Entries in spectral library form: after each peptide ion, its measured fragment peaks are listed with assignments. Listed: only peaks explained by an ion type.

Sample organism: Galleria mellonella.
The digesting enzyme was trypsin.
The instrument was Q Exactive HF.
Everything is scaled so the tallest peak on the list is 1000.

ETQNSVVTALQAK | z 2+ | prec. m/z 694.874
x=202.083 y=53 int. NS
x=203.103 y=74 a2
x=212.104 y=76 int. TQ-H2O
x=213.087 y=152 b2-H2O
x=218.150 y=139 y2
x=230.114 y=120 int. TQ
x=231.098 y=40 b2
x=242.150 y=70 int. LQ
x=243.109 y=94 int. QN
x=254.150 y=69 int. VTA-H2O
x=272.160 y=45 int. VTA
x=286.175 y=59 int. SVV
x=301.152 y=45 int. NSV
x=313.187 y=75 int. ALQ
x=328.199 y=142 y3-H2O
x=329.182 y=171 y3-NH3
x=341.147 y=185 b3-H2O
x=346.209 y=237 y3
x=359.158 y=41 b3
x=385.246 y=59 int. VTAL
x=414.235 y=80 int. TALQ
x=455.186 y=80 b4-H2O
x=459.294 y=267 y4
x=513.305 y=59 y5-NH3
x=530.331 y=284 y5
x=542.222 y=189 b5-H2O
x=560.237 y=67 b5
x=570.822 y=116 y11-H2O²⁺
x=571.326 y=118 y11-H2O²⁺ M+1
x=631.379 y=711 y6
x=641.290 y=41 b6-H2O
x=730.447 y=1000 y7
x=829.515 y=375 y8
x=898.536 y=38 y9-H2O
x=916.548 y=375 y9
x=1013.568 y=115 y10-NH3
x=1030.592 y=361 y10
x=1141.627 y=68 y11-NH3
x=1158.645 y=43 y11
Confidence: high, 99%